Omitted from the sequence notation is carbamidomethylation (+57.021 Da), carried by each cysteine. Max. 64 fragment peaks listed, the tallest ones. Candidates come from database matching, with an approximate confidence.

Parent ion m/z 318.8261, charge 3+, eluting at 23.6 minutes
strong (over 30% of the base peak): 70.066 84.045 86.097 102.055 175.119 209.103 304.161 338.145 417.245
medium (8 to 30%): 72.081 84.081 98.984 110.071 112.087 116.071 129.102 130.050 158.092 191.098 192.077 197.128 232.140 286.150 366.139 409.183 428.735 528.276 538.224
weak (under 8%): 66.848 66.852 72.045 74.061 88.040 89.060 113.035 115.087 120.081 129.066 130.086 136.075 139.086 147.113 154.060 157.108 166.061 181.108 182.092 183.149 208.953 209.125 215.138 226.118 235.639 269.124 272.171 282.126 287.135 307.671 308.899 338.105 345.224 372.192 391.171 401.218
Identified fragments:
86.097  immonium L/I
304.161  y2+
175.119  y1+
209.103  b2+
84.045  immonium E-H2O
102.055  immonium E
338.145  b3+
417.245  y3+
409.183  b4+
110.071  immonium H
286.150  y2-H2O+
528.276  y4-H2O+
538.224  b5+
158.092  y1-NH3+
112.087  immonium R-NH3
287.135  y2-NH3+
209.125  y3++
391.171  b4-H2O+
181.108  a2+
157.108  y1-H2O+
Ranked matches:
1. AHEAELER (prob. 99%)
PTMs: none
Calculated monoisotopic mass: 953.4567 Da
Mass error: -0.2 ppm
Intensity explained: 63%
Cleavages seen: 6 of 7
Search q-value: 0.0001
Neutral mass: 953.456 Da
Order not shown by the fragments: A1-H2

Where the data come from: The sample analysed here came from Mus musculus. Recorded for this sample: strain: Pkd1 flox/flox; Pax8rtTA; TetOCre; material: primary kidney cell culture; extract: anti-Anks3 immunoprecipitate, 75 kDa gel band. Proteins were proteolysed with trypsin. The instrument in this experiment was Q Exactive Plus.